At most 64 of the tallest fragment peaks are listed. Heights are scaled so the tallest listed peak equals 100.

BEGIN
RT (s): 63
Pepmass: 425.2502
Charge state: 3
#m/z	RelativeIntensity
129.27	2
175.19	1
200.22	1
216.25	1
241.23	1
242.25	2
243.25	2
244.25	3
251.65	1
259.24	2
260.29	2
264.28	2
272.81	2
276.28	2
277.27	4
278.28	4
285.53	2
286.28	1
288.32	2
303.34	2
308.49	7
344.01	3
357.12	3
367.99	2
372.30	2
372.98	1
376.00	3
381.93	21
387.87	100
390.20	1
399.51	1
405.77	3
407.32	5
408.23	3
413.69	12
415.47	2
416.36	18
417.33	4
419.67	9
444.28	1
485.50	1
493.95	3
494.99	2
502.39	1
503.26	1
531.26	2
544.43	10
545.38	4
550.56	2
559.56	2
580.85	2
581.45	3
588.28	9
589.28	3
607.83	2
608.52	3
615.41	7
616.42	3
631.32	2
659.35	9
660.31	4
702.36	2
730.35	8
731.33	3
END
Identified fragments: 288.32 y2+ +RL, 416.36 y3+ +K, 544.43 y4+ +K, 615.41 y5+ +A, 372.30 y7++ +GA, 559.56 y11++, 357.12 b3+ +REA, 588.28 b6+ +SSG, 659.35 b7+ +A, 730.35 b8+ +A, 493.95 b10++ +KK, 381.93 b11+++ +R, 419.67 p-H2O+++, 417.33 y3+ M+1, 545.38 y4+ M+1, 589.28 b6+ M+1, 616.42 y5+ M+1, 660.31 b7+ M+1, 731.33 b8+ M+1
Putative peptide: REASSGAAKKRL
Estimated confidence: high
Next best: none close
PTMs: none; Calculated mass: 1272.7262 Da; Bond coverage: 9 of 11; Protein: Collagen alpha-1(VI) chain (COL6A1, P12109); Species: Homo sapiens; Measured neutral mass: 1272.729 Da

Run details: The sample is from Homo sapiens. The study asks whether a non-polymerizing form of uromodulin that keeps the external hydrophobic patch (THP+EHP) exists in urine and serum. Uromodulin was immunoprecipitated from human urine (after removing polymerizing THP) or from serum and digested with trypsin or chymotrypsin to map its C terminus by LC-MS/MS with different fragmentation modes. The sample: method: Orbitrap Fusion Lumos, chymotrypsin digest, CID. The protease here was chymotrypsin. How were the ions fragmented? By CID. Low-resolution MS/MS; allow 0.5 m/z on fragment masses.